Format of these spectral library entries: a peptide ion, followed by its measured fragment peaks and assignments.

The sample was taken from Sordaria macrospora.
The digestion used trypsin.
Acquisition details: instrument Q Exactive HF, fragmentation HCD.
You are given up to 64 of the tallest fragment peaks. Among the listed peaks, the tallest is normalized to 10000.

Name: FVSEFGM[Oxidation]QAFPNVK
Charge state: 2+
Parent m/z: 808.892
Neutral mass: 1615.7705
ProductMz,RelativeIntensity,Ion
118.9253,345,
120.0813,10000,immonium F
125.0730,351,
129.1027,682,y1-H2O
130.0867,358,y1-NH3
136.0759,1820,
157.5168,366,
169.0984,424,int(VS-H2O)
173.1296,483,
175.1192,556,
187.1086,558,int(VS)
212.1033,1882,int(PN)
217.0819,1376,int(SE)
219.1496,4971,a2
227.1012,447,
246.1818,465,y2
247.1444,2120,b2
272.1725,464,
305.0955,738,
311.1723,844,int(PNV)
316.1682,330,b3-H2O
360.2247,422,y3
364.1512,522,int(SEF)
457.2774,6426,y4
590.3099,441,
604.3453,1755,y5
633.3218,506,
675.3823,491,y6
733.3444,389,
786.4336,458,
950.4692,609,y8
1007.4845,1294,
1090.5721,627,y10-CH4SO
1306.6429,532,y12-CH4SO
1349.0254,475,
1359.6421,386,
1370.6472,556,y12
Probability correct: 99%

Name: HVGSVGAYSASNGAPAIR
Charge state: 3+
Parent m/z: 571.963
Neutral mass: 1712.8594
ProductMz,RelativeIntensity,Ion
119.0490,441,
122.4629,340,
124.1120,358,
129.1027,1370,int(VG-CO)
131.0824,478,int(SA-CO)
136.0761,10000,immonium Y
141.1023,635,
147.1131,495,
157.0965,475,int(VG)
159.0767,526,int(SA)
169.1347,2546,
169.1478,322,
175.1195,2842,y1
185.0932,432,
193.6791,327,
202.0823,512,int(SN)
209.1406,1823,a2
222.8795,454,
222.9007,439,
226.1195,580,int(GAP)
233.0917,1404,
233.1328,2612,
237.1350,1616,b2
261.1265,428,
261.1558,712,
283.0971,440,
285.1182,479,
294.1566,352,b3
304.1289,685,
359.2404,533,y3
439.2685,1814,y4-NH3
447.2194,711,
456.2950,6841,y4
480.2590,368,b5
527.3282,1586,y5
537.2776,1333,b6
538.2720,369,
560.3072,515,
580.3198,1274,a7
584.3527,4250,y6
590.3100,383,b7-H2O
608.3156,5625,b7
675.3769,420,
698.3983,2832,y7
743.3773,620,
746.4141,410,
768.4039,1503,y8-NH3
771.3738,1434,b8
785.4255,4631,y8
839.4342,593,y9-NH3
840.4030,2466,b9-H2O
856.4645,1643,y9
858.4090,506,b9
881.4338,578,
908.4548,404,
926.4815,767,y10-NH3
943.4921,803,y10
1355.8804,684,
1526.1843,409,
1674.8704,368,
Probability correct: 99%